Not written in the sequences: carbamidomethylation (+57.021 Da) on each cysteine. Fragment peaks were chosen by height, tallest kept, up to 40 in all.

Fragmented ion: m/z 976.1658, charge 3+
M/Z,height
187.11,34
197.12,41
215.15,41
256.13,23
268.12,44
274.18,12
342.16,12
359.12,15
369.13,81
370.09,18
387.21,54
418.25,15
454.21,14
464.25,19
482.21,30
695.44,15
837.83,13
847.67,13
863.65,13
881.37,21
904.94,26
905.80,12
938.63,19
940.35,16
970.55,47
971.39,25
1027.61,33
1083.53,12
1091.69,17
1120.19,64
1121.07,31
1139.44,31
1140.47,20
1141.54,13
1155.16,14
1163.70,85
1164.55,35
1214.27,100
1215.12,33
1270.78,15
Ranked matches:
- LTATITSGQINTHAQHIAQFCSQSLAK (99%)
Modifications: only the fixed ones; Chemical formula: C125H204N38O41S; Precursor mass error: -0.4 ppm; Bonds covered: 15 of 26; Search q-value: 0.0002; Species: Drosophila melanogaster; Neutral mass: 2925.476 Da
Interpreted peaks: {"418.25": "y(4)", "940.35": "y(8)", "1139.44": "y(10)", "695.44": "y(12)²⁺", "863.65": "y(15)²⁺", "1027.61": "y(18)²⁺", "1091.69": "y(19)²⁺", "1120.19": "y(20)²⁺", "1163.70": "y(21)²⁺", "1214.27": "y(22)²⁺", "1270.78": "y(23)²⁺", "847.67": "y(23)³⁺", "881.37": "y(24)³⁺", "938.63": "y(26)³⁺", "215.15": "b(2)", "387.21": "b(4)", "837.83": "b(16)²⁺", "197.12": "b(2)-H2O", "268.12": "b(3)-H2O", "369.13": "b(4)-H2O", "482.21": "b(5)-H2O", "1083.53": "b(11)-NH3", "187.11": "a(2)", "359.12": "a(4)", "904.94": "y(25)³⁺ or y(16)-H2O²⁺", "970.55": "parent-H2O³⁺", "370.09": "b(4)-H2O M+1", "1140.47": "y(10) M+1"}

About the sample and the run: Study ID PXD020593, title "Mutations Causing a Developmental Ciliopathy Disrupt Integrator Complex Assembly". Species listed for the study: Drosophila melanogaster and Homo sapiens. Enzyme: trypsin. Instrument | Orbitrap Fusion. Expect fragment mass errors of up to 0.5 m/z.